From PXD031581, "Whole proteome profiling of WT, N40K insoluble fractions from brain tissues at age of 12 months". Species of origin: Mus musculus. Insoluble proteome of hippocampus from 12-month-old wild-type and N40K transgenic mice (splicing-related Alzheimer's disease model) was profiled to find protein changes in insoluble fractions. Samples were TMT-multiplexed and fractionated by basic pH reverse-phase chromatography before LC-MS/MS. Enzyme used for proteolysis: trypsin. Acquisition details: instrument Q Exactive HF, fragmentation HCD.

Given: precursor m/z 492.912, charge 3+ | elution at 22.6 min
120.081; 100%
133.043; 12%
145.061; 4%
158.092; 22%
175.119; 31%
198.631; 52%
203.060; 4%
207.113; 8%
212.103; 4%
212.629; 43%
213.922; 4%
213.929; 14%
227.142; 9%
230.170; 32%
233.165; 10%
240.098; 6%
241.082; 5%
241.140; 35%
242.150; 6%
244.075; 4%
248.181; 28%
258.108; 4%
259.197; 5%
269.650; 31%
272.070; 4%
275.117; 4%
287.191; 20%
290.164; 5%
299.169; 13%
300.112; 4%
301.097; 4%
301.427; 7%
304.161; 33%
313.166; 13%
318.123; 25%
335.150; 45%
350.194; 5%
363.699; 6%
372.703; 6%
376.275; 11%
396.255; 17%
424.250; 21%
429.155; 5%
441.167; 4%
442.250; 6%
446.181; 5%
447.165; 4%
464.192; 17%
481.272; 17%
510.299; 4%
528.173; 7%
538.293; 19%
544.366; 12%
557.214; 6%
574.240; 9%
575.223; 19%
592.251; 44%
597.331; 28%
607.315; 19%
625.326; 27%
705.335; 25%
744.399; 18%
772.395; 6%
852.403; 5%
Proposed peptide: (tmt)-GHGGSFIQEC(cam)R
Confidence in the match: 99%
Next best: n/a
Modified residues: a TMT 6/10/11-plex tag on the N-terminus and carbamidomethylation on C10 | Chemical formula: C59[13C]4H98N19[15N]O19S | Monoisotopic mass: 1475.7142 Da | Share of listed intensity explained: 75% | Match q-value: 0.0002 | Source protein: Prickle-like protein 2 (Prickle2, Q80Y24) | Residues: 459-469 | Protein's organism: Mus musculus | Neutral mass: 1475.714 Da | Order taken from the database: none
Matched peaks: imm F = 120.081 | imm C(cam) = 133.043 | int(GS) = 145.061 | y1-NH3 = 158.092 | y1 = 175.119 | b2²⁺ = 212.629 | cleaved tag = 230.170 | int(QE-H2O) = 240.098 | b3²⁺ = 241.140 | int(IQ) = 242.150 | int(QE) = 258.108 | a1 = 259.197 | b4²⁺ = 269.650 | b1 = 287.191 | b5-H2O²⁺ = 304.161 | b5²⁺ = 313.166 | y2-NH3 = 318.123 | y2 = 335.150 | a2 = 396.255 | b2 = 424.250 | y3-H2O = 446.181 | y3-NH3 = 447.165 | y3 = 464.192 | b3 = 481.272 | a4 = 510.299 | b4 = 538.293 | y4-H2O = 574.240 | y4-NH3 = 575.223 | y4 = 592.251 | a5 = 597.331 | b5-H2O = 607.315 | b5 = 625.326 | y5 = 705.335 | a6 = 744.399 | b6 = 772.395 | y6 = 852.403